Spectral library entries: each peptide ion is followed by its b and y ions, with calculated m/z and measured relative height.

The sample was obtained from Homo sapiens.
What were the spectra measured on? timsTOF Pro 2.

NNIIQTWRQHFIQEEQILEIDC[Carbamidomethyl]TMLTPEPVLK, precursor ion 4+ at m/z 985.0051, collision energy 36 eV
260.197 47 y2
341.710 38 y6 2+
456.318 45 y4
564.820 61 y10 2+
585.361 38 y5
646.336 42 b10 2+
682.413 100 y6
702.349 33 y12 2+
758.891 35 y13 2+
783.461 70 y7
840.442 31 b13 2+
870.447 22 b7
896.545 50 y8
969.484 46 b15 2+
1000.526 40 y17 2+
1027.586 36 y9
1033.514 40 b16 2+
1090.056 49 b17 2+
1128.633 17 y10
1146.598 17 b18 2+
1154.607 25 b9
1211.119 35 b19 2+
1267.661 54 b20 2+
1288.664 27 y11
1405.190 29 b22 2+
1455.714 14 b23 2+
1456.233 4 y24 2+
1516.775 16 y13
1521.234 35 b24 2+
1628.300 51 b26 2+
1645.818 19 y14

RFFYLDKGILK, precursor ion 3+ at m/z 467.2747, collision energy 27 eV
304.177 52 b2
337.216 81 y6 2+
430.302 17 y4
451.245 100 b3
514.272 55 b8 2+
558.397 48 y5
570.814 63 b9 2+
614.309 69 b4
673.424 52 y6
727.393 51 b5
786.508 39 y7
842.420 28 b6
970.515 49 b7
1027.536 54 b8

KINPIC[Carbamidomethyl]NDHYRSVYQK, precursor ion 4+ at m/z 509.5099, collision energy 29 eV
356.229 46 b3
363.702 30 b6 2+
390.722 56 y6 2+
438.235 37 y3
453.282 100 b4
472.253 78 y7 2+
540.783 76 y8 2+
566.366 34 b5
598.296 50 y9 2+
628.298 12 b10 2+
655.318 65 y10 2+
726.397 22 b6
735.333 53 y11 2+
780.436 31 y6
791.875 54 y12 2+
799.399 73 b13 2+
840.402 60 y13 2+
943.500 39 y7
955.467 35 b8
1080.558 12 y8